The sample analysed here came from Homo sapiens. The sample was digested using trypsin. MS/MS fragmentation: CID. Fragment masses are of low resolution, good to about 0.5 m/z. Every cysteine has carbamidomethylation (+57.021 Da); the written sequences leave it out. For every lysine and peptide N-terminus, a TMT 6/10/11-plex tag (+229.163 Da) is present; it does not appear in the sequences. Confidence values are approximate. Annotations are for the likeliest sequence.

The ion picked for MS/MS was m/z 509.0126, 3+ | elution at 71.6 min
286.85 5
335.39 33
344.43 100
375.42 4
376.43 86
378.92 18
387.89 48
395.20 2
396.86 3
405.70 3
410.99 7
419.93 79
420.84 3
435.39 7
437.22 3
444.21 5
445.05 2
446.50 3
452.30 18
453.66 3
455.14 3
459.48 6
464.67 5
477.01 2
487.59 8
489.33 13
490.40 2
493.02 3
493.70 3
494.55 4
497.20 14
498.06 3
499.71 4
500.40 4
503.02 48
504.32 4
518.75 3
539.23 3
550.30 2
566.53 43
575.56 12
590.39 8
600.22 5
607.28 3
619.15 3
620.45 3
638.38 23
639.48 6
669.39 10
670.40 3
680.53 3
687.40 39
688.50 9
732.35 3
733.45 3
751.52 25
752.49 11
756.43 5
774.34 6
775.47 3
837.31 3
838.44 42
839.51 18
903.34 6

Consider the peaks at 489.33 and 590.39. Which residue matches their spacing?
The step is 101.06; threonine (T) has residue mass 101.05 and matches it.

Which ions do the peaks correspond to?
489.33  y2
590.39  y3
687.40  y4
344.43  y4²⁺
387.89  y5²⁺
550.30  y8²⁺
638.38  b4
751.52  b5
376.43  b5²⁺
838.44  b6
419.93  b6²⁺
575.56  b9²⁺
669.39  y4-H2O
378.92  y5-H2O²⁺
620.45  b4-H2O
733.45  b5-H2O
566.53  b9-H2O²⁺
503.02  precursor-H2O³⁺
490.40  y2 isotope
639.48  b4 isotope
688.50  y4 isotope
752.49  b5 isotope
839.51  b6 isotope

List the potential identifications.
VPVLISPTLK (high)

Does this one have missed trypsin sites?
No.

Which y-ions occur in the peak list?
y2, y3, y4, y5 and y8.

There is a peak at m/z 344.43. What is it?
At m/z 344.43: y4²⁺, corresponding to the last 4 residues (PTLK), charge 2+.

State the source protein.
Tyrosine-protein kinase ABL2 (ABL2, P42684), residues 931 to 940.